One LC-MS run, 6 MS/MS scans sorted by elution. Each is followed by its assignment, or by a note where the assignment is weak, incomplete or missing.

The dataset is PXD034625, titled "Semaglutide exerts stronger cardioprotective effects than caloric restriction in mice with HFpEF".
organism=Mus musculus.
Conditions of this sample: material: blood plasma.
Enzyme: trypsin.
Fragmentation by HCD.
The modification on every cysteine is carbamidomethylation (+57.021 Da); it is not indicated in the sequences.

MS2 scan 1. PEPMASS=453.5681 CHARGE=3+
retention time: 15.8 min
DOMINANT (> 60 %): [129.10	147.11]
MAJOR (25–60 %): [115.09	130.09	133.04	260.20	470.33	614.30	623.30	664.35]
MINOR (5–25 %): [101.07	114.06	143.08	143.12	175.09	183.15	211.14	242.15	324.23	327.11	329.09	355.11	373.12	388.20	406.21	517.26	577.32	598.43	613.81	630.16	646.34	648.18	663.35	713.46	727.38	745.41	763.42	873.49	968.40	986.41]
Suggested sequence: LQ(-17.03)TCCDKPLLK [25%]
Peak assignments:
y1-H2O: 129.10
y1: 147.11
y1-NH3: 130.09
y10^2: 623.30
y4: 470.33
y2: 260.20
y10-H2O^2: 614.30
imm(C(cam)): 133.04
int(Q(-17.03)TC-H2O): 355.11
int(PL): 211.14
y7: 873.49
b8: 986.41
y5: 598.43
y6: 713.46
int(PL-CO): 183.15
int(PLL): 324.23
int(Q(-17.03)TC): 373.12
y8^2: 517.26
b8-H2O: 968.40

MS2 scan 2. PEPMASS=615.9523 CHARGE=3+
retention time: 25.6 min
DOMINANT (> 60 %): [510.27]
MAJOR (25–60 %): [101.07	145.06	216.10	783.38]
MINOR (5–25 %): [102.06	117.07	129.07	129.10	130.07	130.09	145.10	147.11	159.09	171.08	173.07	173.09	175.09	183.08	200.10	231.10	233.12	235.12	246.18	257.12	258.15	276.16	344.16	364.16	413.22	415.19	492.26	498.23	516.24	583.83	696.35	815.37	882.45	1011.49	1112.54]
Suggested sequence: SGAQATW(+31.99)TEVSWPHEK [90%]
Peak assignments:
y4: 510.27
b2: 145.06
y6: 783.38
imm(Q): 101.07
b3: 216.10
int(PH): 235.12
int(AQ): 200.10
imm(W): 159.09
imm(E): 102.06
y3: 413.22
a2: 117.07
y7: 882.45
y9: 1112.54
y1: 147.11
int(TE): 231.10
y2: 276.16
b4: 344.16
int(PHE): 364.16
y8: 1011.49
y5: 696.35
int(GA): 129.07
b5: 415.19
y1-H2O: 129.10
y2-H2O: 258.15
y4-H2O: 492.26
b6: 516.24
b6-H2O: 498.23
y1-NH3: 130.09
int(AT): 173.09
int(GAQ): 257.12
int(AT-CO): 145.10

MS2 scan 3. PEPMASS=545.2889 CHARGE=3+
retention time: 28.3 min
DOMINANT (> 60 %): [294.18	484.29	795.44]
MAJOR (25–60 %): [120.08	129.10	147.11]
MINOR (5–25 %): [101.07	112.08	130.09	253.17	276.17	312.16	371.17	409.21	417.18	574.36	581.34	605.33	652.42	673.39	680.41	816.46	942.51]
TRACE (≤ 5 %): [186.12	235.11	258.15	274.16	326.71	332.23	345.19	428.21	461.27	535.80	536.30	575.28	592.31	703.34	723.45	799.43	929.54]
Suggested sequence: KGT(+27.99)DFQLNQLEGKK [45%]; K(+27.99)GTDFQLNQLEGKK [35%]; (+27.99)-KGTDFQLNQLEGKK [5%]
The peaks do not settle the modification site.
Peak assignments (top candidate):
y1: 147.11
y1-H2O: 129.10
imm(F): 120.08
y1-NH3: 130.09
imm(Q): 101.07
y7: 816.46
y5: 574.36
y8: 929.54
y4: 461.27
int(QLEG): 428.21
b2: 186.12
y3: 332.23
y7-NH3: 799.43

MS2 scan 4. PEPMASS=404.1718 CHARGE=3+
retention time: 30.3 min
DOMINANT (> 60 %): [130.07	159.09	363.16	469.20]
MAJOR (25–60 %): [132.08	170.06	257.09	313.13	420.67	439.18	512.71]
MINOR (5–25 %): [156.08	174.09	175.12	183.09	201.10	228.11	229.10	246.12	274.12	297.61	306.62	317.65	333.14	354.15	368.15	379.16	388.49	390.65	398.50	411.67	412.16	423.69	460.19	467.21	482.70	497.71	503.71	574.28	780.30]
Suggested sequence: WSPDIPACAR and a calcium ion in place of two protons (+37.947 Da), position not fixed by the fragments [90%]
Peak assignments:
imm(W): 159.09
y8^2: 469.20
y7^2: 420.67
y9^2: 512.71
y8^3: 313.13
y4-NH3: 460.19
prec-NH3^3: 398.50
y1: 175.12
y7-NH3^2: 412.16
a2: 246.12
y7-H2O^2: 411.67
b2: 274.12
y5: 574.28
y9-H2O^2: 503.71

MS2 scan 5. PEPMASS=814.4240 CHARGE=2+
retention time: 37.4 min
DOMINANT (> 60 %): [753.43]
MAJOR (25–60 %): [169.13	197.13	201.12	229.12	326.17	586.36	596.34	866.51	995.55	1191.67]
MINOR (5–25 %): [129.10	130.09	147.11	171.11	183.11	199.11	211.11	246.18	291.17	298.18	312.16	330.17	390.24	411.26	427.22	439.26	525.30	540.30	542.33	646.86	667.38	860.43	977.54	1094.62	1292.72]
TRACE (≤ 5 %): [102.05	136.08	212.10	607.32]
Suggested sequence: EVTPVELP(+15.99)NCNLVK [35%]
Peak assignments:
int(PVE): 326.17
a2: 201.12
b2: 229.12
b3-H2O: 312.16
int(PVEL): 439.26
y1: 147.11
b4: 427.22
b2-H2O: 211.11
y1-H2O: 129.10
int(VTP): 298.18
b3: 330.17
y7: 860.43
y1-NH3: 130.09
y2: 246.18
a1: 102.05

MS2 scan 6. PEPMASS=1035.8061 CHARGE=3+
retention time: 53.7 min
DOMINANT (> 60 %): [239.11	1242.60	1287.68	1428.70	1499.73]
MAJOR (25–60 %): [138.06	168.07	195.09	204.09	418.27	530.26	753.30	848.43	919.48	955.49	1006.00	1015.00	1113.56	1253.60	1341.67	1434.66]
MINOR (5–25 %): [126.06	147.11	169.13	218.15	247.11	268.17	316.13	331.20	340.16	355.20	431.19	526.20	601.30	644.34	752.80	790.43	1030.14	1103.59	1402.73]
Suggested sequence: THTTCPDCPSPIDLSNPSALEAATESLAK and a sodium ion in place of a proton (+21.982 Da), position not fixed by the fragments [40%]
Peak assignments:
b2: 239.11
y13: 1287.68
y9: 919.48
b13^2 M+1: 753.30
y4: 418.27
prec-NH3^3: 1030.14
b3: 340.16
y2: 218.15
y1: 147.11
y8: 790.43
y11: 1103.59
b13^2: 752.80
y13^2: 644.34